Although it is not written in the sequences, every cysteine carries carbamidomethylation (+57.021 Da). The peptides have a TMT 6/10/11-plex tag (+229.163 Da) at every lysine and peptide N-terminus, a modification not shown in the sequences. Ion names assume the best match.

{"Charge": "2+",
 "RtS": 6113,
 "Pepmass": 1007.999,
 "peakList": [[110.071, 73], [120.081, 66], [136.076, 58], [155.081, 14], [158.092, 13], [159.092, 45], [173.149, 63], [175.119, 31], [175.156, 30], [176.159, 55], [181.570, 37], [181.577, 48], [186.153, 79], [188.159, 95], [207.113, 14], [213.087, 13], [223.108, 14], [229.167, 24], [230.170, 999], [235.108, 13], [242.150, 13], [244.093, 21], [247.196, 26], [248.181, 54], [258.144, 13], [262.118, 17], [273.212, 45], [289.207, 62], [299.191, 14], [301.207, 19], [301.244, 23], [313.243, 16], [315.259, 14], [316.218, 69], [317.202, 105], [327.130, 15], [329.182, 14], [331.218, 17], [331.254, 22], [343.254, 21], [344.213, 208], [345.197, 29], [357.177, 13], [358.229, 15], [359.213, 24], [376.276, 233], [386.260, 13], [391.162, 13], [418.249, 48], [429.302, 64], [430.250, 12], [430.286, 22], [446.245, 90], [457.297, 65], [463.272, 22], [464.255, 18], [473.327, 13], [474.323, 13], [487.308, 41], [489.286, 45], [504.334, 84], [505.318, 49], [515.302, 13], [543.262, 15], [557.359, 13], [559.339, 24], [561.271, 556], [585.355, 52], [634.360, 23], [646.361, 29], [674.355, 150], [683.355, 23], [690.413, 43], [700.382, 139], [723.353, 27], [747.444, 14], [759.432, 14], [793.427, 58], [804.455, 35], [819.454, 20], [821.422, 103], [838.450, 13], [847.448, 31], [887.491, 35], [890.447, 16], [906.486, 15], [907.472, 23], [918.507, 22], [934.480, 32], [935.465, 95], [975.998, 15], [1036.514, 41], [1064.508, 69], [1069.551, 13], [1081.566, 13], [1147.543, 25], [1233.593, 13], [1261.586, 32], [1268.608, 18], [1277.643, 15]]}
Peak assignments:
230.17	whole tag
561.27	b3
376.28	y1
674.36	b4
317.20	b1
821.42	b5
935.47	b6
446.25	b2
504.33	y2
1064.51	b7
120.08	immonium F
289.21	a1
793.43	a5
418.25	a2
159.09	immonium W
690.41	y3
1036.51	a7
487.31	y2-NH3
804.46	y4
887.49	y5-CH4SO
1261.59	b9-CH4SO
646.36	a4
1147.54	b8-CH4SO
907.47	a6
543.26	b3-H2O
1277.64	y8-CH4SO
976.00	p-CH4SO 2+
391.16	int(FNE)
Putative IDs: {"SEDLFNEM[Oxidation]NWQK": "99%"}
Chemical formula: C83[13C]8H137N19[15N]2O28S
Matched intensity: 58%
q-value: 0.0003
Protein match: Inositol 1,4,5-trisphosphate-gated calcium channel ITPR1 (Itpr1, P11881)
Order taken from the database: none

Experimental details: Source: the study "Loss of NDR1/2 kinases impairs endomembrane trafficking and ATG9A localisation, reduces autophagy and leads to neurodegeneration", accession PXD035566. Organism(s): Mus musculus. The enzyme used for digestion was trypsin. Instrument: Orbitrap Eclipse, HCD.